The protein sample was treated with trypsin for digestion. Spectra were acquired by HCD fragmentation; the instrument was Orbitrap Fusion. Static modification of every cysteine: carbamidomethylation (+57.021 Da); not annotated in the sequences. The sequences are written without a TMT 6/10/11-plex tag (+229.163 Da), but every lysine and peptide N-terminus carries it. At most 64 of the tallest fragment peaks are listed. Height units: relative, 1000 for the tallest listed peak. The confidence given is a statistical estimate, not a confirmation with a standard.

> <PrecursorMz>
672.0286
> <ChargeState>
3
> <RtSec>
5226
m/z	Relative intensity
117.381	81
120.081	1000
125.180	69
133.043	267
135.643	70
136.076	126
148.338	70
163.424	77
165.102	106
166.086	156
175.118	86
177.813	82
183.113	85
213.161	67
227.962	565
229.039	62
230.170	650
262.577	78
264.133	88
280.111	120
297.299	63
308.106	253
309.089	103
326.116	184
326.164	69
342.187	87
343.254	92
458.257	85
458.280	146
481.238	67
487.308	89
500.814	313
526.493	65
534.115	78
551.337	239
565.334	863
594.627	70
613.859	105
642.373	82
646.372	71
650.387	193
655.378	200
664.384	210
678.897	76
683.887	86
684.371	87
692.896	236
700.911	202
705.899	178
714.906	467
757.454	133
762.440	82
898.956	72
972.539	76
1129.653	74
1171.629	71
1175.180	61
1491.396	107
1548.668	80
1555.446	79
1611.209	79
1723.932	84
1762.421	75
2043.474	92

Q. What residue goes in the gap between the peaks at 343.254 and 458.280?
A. Observed 115.026, residue mass 115.027, matched to aspartate (D).

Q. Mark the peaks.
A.
166.086	y1 +F
326.116	y2 +C
343.254	b1 +I
458.280	b2 +D
500.814	b5^2 +ANK
1129.653	b6 +E
565.334	b6^2
613.859	b7^2 +P
664.384	b8^2 +T
714.906	b9^2 +T
308.106	y2-18
655.378	b8-18^2
705.899	b9-18^2
762.440	b10-18^2
487.308	int. KE
120.081	immonium F
133.043	immonium C(cam)
230.170	whole tag

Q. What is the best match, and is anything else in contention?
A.
1) IDANKEPTTLFCF (very strong)

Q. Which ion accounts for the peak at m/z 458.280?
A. The signal at m/z 458.280 is annotated b2: the first 2 residues (ID), charge 1+.

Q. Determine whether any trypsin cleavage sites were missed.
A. 1 missed, following K5.